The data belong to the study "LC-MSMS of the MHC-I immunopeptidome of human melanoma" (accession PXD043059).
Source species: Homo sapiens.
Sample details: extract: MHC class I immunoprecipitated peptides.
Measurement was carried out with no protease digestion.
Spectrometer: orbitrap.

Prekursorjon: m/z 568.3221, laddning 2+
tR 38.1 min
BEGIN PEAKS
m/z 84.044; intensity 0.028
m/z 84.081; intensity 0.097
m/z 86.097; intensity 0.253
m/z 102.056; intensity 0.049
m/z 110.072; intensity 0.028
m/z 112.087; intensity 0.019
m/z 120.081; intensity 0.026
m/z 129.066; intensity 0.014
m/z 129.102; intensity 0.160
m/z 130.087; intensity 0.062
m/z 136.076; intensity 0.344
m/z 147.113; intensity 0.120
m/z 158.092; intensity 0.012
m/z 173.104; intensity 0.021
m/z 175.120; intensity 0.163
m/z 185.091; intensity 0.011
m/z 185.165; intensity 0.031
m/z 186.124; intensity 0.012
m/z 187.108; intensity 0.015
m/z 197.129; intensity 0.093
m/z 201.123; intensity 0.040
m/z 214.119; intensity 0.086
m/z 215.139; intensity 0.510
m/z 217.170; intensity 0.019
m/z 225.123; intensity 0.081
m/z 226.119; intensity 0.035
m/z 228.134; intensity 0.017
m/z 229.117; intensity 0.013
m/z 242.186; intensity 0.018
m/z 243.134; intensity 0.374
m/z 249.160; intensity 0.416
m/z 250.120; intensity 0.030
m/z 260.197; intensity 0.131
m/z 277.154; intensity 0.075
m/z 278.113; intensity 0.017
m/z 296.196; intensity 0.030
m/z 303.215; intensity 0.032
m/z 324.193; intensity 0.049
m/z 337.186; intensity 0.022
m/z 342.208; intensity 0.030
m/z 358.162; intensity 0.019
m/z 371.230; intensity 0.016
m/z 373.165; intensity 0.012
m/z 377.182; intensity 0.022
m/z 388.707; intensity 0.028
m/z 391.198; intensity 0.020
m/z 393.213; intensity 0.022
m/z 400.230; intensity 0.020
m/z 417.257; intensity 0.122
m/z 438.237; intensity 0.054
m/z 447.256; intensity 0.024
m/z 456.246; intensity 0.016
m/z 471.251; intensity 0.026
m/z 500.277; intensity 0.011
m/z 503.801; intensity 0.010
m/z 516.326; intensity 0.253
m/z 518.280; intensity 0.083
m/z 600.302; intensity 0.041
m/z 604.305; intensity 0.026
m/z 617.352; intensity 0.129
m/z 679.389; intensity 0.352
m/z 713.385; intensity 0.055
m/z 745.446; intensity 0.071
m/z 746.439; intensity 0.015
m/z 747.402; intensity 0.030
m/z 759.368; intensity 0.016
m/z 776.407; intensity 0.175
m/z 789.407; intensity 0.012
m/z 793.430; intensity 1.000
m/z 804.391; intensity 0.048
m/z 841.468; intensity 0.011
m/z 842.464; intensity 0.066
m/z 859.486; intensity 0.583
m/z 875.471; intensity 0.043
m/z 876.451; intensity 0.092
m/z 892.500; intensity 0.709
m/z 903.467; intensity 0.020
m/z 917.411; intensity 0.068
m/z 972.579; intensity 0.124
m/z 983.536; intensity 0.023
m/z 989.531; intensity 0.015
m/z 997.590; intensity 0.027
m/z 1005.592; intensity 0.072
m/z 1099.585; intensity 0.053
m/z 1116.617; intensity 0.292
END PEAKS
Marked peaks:
147.113: y1 +K
260.197: y2 +L
518.280: y4 +EE
617.352: y5 +V
745.446: y6 +K
859.486: y7 +N
972.579: y8 +I
277.154: b2 +YI
391.198: b3 +N
747.402: b6 +KVE
876.451: b7 +E
989.531: b8 +L
129.102: y1-H2O
130.087: y1-NH3
242.186: y2-H2O
371.230: y3-H2O
500.277: y4-H2O
841.468: y7-H2O
842.464: y7-NH3
249.160: a2
358.162: int(VEE)
84.044: imm. E-H2O
84.081: imm. K-NH3
86.097: imm. L/I
102.056: imm. E
136.076: imm. Y
Candidate peptides:
- YINKVEELK, 0.99
Mass error: +1.0 ppm
Cleavages seen: 8 of 8
Protein's organism: Homo sapiens
Order not shown by the fragments: none
Likely also present: ELVNYVNKR [z=2] - y1 175.120, b2 243.134, y2 303.215, y3 417.257, b4 456.246, y4 516.326, y5 679.389, y6 793.430, y7 892.500